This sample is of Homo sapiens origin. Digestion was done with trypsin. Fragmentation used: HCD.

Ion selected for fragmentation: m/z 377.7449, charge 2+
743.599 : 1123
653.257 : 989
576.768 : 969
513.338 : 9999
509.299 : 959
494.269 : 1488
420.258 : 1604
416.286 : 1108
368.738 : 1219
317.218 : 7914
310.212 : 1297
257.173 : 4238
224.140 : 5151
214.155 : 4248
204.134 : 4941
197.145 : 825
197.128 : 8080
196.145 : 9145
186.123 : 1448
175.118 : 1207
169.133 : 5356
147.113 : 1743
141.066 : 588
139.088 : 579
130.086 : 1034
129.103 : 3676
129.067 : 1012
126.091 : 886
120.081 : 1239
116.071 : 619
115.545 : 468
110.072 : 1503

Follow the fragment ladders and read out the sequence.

For the precursor at m/z 377.7449 in charge state 2+, the neutral mass is 753.475 Da.

The y series goes from the C-terminus, and its starting value is water plus a proton (19.018):
y1 147.113: +128.095 = K
y2 204.134: +57.021 = G
y3 317.218: +113.084 = L/I
y4 416.286: +99.068 = V
y5 513.338: +97.052 = P
Delta mass, final y ion to intact peptide (MH+): 241.14 = perhaps L/I + Q (order unknown)

So far the sequence reads <241.14>PVLGK, with masses in place of the unread parts. L = Leu or Ile.

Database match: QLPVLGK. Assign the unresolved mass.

The gap of 241.14 is QL, calculated 241.143.
Whole peptide: calculated 753.475 Da, measured 753.475.

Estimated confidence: almost certain
Fragment annotation: [(129.103, "y1-H2O"), (130.086, "y1-NH3"), (147.113, "y1"), (169.133, "internal PV-CO"), (186.123, "y2-H2O"), (197.128, "internal PV"), (204.134, "y2"), (214.155, "a2"), (224.140, "b2-H2O"), (257.173, "y5²⁺"), (310.212, "internal LPV"), (317.218, "y3"), (368.738, "precursor-H2O²⁺"), (416.286, "y4"), (420.258, "b4-H2O"), (513.338, "y5")]